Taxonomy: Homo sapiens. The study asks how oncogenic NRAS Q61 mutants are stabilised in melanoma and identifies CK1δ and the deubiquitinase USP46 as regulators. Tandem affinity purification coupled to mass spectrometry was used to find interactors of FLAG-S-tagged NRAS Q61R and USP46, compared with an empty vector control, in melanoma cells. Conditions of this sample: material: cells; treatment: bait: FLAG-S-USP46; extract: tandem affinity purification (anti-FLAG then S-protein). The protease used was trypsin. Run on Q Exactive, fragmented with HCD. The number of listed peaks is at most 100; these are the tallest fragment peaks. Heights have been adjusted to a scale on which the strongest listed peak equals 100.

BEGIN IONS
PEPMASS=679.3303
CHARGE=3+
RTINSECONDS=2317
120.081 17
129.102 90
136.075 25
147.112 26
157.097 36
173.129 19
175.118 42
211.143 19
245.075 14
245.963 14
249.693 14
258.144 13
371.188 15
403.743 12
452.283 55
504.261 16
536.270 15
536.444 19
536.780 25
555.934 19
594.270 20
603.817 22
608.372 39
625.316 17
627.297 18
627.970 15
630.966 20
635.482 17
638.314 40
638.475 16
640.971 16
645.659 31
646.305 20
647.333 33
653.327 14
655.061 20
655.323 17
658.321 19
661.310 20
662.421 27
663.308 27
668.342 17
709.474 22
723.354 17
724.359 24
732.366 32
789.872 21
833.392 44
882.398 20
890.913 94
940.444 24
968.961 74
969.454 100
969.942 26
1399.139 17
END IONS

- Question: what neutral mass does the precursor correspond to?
  A neutral mass of 2034.969 Da follows from (m/z − 1.00728) × 3.

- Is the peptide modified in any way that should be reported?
  No, nothing to report.

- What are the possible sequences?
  {"VGVDSDQEHLGVPENERR": "high"}

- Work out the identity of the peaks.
  y1 (175.118), y10²⁺ (603.817), y11²⁺ (668.342), y12²⁺ (732.366), y13²⁺ (789.872), y14²⁺ (833.392), y15²⁺ (890.913), y16²⁺ (940.444), y16³⁺ (627.297), y17²⁺ (968.961), y17³⁺ (646.305), b2 (157.097), b4 (371.188), y12-H2O²⁺ (723.354), y15-NH3²⁺ (882.398), b13-H2O²⁺ (658.321), a2 (129.102), y17²⁺ isotope (969.454)